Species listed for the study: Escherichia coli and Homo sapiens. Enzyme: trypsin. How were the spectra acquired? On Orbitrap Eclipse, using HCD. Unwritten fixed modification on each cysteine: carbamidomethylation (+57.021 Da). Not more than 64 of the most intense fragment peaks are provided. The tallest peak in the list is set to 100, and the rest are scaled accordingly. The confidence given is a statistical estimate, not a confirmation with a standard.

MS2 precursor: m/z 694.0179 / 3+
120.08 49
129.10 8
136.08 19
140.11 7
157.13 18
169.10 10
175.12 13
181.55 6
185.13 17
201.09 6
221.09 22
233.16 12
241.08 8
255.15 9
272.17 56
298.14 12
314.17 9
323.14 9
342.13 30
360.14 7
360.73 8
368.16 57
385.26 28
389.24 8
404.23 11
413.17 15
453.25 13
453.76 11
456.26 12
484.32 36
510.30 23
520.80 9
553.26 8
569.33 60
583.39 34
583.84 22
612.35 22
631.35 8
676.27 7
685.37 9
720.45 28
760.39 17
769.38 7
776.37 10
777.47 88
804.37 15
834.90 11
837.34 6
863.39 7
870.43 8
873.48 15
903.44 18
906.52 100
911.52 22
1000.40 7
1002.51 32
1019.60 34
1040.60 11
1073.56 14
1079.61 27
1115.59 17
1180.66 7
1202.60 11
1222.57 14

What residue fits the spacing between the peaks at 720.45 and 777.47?
With a residue mass of 57.02, glycine (G) matches the gap of 57.02.

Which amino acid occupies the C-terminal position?
Arginine [R].

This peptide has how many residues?
Peptide length = 17 residues.

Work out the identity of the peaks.
175.12	y1 +R
272.17	y2 +P
385.26	y3 +I
484.32	y4 +V
583.39	y5 +V
720.45	y6 +H
360.73	y6^2+
777.47	y7 +G
389.24	y7^2+
906.52	y8 +E
453.76	y8^2+
1019.60	y9 +I
510.30	y9^2+
583.84	y10^2+ +F
612.35	y11^2+ +G
255.15	y2-NH3
221.09	int(YG)
368.16	int(YGF)
120.08	immonium F
136.08	immonium Y

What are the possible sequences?
FETCRYGFIEGHVVIPR - very high, 99%

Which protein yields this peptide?
CD44 antigen (CD44, P16070, Homo sapiens), residues 74 to 90.

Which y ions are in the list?
y1, y2, y3, y4, y5, y6, y7, y8, y9, y10 and y11.

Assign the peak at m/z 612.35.
Peak at m/z 612.35, assigned y11^2+: the last 11 residues (GFIEGHVVIPR), charge 2+.